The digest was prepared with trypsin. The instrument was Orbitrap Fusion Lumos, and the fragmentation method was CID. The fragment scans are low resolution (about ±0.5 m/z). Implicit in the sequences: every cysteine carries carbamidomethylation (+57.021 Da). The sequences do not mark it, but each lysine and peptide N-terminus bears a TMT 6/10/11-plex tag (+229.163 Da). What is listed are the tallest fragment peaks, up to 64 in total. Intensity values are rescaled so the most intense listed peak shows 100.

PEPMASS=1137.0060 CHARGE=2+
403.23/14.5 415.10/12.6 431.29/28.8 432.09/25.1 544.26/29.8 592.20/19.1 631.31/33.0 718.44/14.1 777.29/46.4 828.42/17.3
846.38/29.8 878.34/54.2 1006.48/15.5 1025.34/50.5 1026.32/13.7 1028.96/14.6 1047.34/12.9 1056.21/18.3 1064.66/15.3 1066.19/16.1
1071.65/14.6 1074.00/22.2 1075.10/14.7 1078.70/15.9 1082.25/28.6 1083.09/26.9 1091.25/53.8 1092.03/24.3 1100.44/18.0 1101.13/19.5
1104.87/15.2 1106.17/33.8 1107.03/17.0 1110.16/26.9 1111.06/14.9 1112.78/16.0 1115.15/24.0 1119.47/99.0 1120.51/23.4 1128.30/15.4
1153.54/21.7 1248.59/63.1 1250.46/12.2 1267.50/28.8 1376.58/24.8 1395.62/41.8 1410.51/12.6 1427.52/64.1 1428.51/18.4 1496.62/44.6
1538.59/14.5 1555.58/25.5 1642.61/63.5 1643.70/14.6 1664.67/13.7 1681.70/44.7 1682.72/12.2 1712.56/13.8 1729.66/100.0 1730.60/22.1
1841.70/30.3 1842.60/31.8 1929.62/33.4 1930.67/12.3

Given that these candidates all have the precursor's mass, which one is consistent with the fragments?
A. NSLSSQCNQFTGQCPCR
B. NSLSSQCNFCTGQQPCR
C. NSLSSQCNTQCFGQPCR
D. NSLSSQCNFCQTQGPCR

Option A. Matched b and y ions: 25 for A, 17 for B, 17 for C and 17 for D.

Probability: 0.99
Identified fragments: 1729.66 -> y14, 1427.52 -> y11, 1642.61 -> y13, 1248.59 -> b9, 878.34 -> y7, 1025.34 -> y8, 777.29 -> y6, 1681.70 -> b13, 1496.62 -> b11, 1395.62 -> b10, 1929.62 -> y16, 631.31 -> b4, 1841.70 -> b14, 544.26 -> b3, 846.38 -> b6, 431.29 -> b2, 1267.50 -> y10, 1555.58 -> y12, 1120.51 -> b8, 1730.60 -> y14 M+1, 1153.54 -> y9, 592.20 -> y4, 1428.51 -> y11 M+1, 828.42 -> b6-H2O, 1006.48 -> b7, 1128.30 -> prec-H2O^2+, 1643.70 -> y13 M+1, 403.23 -> a2, 1538.59 -> y12-NH3, 718.44 -> b5, 1712.56 -> y14-NH3, 1026.32 -> y8 M+1, 1664.67 -> b13-NH3, 415.10 -> y3-NH3, 1410.51 -> y11-NH3, 1930.67 -> y16 M+1, 1682.72 -> b13 M+1, 1250.46 -> y10-NH3